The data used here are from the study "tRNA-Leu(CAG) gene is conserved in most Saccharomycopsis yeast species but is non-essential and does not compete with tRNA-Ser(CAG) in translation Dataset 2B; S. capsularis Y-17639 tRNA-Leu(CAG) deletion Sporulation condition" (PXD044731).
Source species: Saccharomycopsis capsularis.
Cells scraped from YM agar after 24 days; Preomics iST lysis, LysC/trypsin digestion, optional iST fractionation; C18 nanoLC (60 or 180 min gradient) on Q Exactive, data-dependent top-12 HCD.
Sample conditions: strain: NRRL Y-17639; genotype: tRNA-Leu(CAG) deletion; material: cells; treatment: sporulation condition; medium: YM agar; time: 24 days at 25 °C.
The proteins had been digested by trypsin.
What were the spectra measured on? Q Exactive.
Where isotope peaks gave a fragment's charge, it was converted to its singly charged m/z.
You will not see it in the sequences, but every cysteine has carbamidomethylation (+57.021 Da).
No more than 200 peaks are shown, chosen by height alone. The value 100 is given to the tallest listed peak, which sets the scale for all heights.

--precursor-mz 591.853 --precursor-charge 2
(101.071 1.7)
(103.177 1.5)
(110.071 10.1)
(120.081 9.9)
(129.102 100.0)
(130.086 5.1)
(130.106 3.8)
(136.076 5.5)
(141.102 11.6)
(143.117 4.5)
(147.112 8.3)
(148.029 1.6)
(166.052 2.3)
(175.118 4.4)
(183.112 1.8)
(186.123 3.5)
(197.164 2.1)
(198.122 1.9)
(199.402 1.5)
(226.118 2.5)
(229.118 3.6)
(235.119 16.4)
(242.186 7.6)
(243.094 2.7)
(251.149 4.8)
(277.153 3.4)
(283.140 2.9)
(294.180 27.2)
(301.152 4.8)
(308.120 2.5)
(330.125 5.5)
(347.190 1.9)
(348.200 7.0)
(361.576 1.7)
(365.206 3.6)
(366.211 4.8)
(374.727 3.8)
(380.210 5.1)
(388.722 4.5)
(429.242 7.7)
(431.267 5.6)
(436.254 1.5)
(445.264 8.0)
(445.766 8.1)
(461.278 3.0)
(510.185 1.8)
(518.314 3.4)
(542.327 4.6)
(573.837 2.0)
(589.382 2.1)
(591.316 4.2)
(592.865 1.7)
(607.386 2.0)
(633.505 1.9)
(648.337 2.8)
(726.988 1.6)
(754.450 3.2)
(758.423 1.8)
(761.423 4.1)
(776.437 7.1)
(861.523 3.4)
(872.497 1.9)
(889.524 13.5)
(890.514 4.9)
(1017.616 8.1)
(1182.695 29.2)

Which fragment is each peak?
y2 at 294.180; y6 at 754.450; b2 at 186.123; b3 at 301.152; b4 at 429.242; b7 at 776.437; b7++ at 388.722; b8 at 889.524; b8++ at 445.264; b9 at 1017.616; y2-NH3 at 277.153; b3-H2O at 283.140; b7-H2O at 758.423; b7-NH3++ at 380.210; b8-NH3 at 872.497; b8-H2O++ at 436.254; a8 at 861.523; parent at 1182.695; int(PHL) at 348.200; int(PHLLK) at 589.382; immonium H at 110.071; immonium F at 120.081; b8++ iso1 at 445.766

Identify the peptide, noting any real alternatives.
KGDKPHLLKF [confident]

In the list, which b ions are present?
b2, b3, b4, b7, b8 and b9.

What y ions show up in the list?
y2 and y6.

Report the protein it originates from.
60S ribosomal protein L6 (DASC09_002280, A0AAV5QDS6, Saccharomycopsis crataegensis), residues 169 to 178.

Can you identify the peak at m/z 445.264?
At m/z 445.264: b8++, corresponding to the first 8 residues (KGDKPHLL), charge 2+.